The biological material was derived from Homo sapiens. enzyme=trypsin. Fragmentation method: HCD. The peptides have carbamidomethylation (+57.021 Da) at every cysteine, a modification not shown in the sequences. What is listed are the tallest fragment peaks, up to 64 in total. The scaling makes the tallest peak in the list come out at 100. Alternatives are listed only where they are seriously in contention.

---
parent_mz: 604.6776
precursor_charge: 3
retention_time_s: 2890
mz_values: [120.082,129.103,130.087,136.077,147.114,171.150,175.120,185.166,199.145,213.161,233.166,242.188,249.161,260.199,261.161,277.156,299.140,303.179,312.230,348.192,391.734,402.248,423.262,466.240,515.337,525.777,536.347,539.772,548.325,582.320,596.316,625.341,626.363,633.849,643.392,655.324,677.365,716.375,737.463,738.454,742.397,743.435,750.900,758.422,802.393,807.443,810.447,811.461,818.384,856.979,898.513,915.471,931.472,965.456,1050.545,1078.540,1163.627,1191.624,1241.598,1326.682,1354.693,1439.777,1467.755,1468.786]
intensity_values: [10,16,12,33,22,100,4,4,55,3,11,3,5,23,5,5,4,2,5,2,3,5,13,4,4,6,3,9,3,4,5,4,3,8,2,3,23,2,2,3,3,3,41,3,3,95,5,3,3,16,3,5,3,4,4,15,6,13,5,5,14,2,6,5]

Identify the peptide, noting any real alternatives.
VVLFSPRDAQYLYLK
Probability: 0.99

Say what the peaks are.
y1 (147.114); y2 (260.199); y3 (423.262); y4 (536.347); y7 (898.513); y10²⁺ (633.849); y11²⁺ (677.365); y12²⁺ (750.900); y13²⁺ (807.443); y14²⁺ (856.979); b2 (199.145); b3 (312.230); y1-H2O (129.103); y1-NH3 (130.087); y2-H2O (242.188); y6-NH3 (810.447); y10-NH3²⁺ (625.341); b7-NH3²⁺ (391.734); a2 (171.150); internal VL-CO (185.166); internal VL (213.161); internal LF-CO (233.166); internal YL-CO (249.161); internal LF (261.161); internal YL (277.156); internal LFS (348.192); imm(F) (120.082); imm(Y) (136.077)